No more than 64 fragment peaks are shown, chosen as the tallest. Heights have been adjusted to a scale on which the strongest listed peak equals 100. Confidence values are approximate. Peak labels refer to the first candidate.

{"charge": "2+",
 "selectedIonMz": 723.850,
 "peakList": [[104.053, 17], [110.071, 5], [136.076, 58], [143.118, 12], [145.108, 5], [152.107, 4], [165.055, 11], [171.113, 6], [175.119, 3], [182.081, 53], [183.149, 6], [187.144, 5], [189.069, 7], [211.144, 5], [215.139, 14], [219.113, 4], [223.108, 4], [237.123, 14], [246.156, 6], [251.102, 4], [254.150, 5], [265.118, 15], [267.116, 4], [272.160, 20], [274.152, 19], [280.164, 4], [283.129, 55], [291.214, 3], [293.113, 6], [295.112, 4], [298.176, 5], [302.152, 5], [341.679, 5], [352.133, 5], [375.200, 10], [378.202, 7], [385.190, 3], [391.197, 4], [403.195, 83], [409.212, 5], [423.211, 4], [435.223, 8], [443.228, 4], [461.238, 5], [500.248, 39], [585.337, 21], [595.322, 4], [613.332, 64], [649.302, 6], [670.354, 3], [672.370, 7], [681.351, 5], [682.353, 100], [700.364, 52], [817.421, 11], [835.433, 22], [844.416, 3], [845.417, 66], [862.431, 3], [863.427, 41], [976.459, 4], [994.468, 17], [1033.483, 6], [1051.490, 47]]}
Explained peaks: 182.081 = y1 +Y, 283.129 = y2 +T, 274.152 = b1 +[+144.1021]-E, 403.195 = b2 +E, 500.248 = b3 +P, 613.332 = b4 +I, 700.364 = b5 +S, 863.427 = b6 +Y, 994.468 = b7 +M, 1051.490 = b8 +G, 265.118 = y2-H2O, 378.202 = y3-H2O, 435.223 = y4-H2O, 595.322 = b4-H2O, 682.353 = b5-H2O, 845.417 = b6-H2O, 976.459 = b7-H2O, 1033.483 = b8-H2O, 246.156 = a1, 375.200 = a2, 585.337 = a4, 672.370 = a5, 835.433 = a6, 143.118 = internal GL-CO, 171.113 = internal GL, 183.149 = internal PI-CO, 187.144 = internal LT-CO, 189.069 = internal MG, 211.144 = internal PI, 215.139 = internal LT, 223.108 = internal SY-CO, 251.102 = internal SY, 254.150 = internal GLT-H2O, 267.116 = internal YM-CO, 272.160 = internal GLT, 280.164 = internal PIS-H2O, 295.112 = internal YM, 298.176 = internal PIS, 302.152 = internal MGL, 352.133 = internal YMG, 461.238 = internal PISY, 649.302 = internal PISYMG, 104.053 = imm. M, 136.076 = imm. Y, 145.108 = tag ion
Top hit: [+144.1021]-EEPISYMGLTY (0.99)
Explained intensity: 90% | Bond coverage: 10 of 10 | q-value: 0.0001 | Protein: Sperm acrosome membrane-associated protein 4 (Spaca4, Q80ZQ0) | Organism: Mus musculus | Order not fixed by the main ion series: none

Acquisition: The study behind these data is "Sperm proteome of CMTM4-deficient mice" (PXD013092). The sample material stems from Mus musculus. The sample was digested using trypsin. Instrument used: Q Exactive.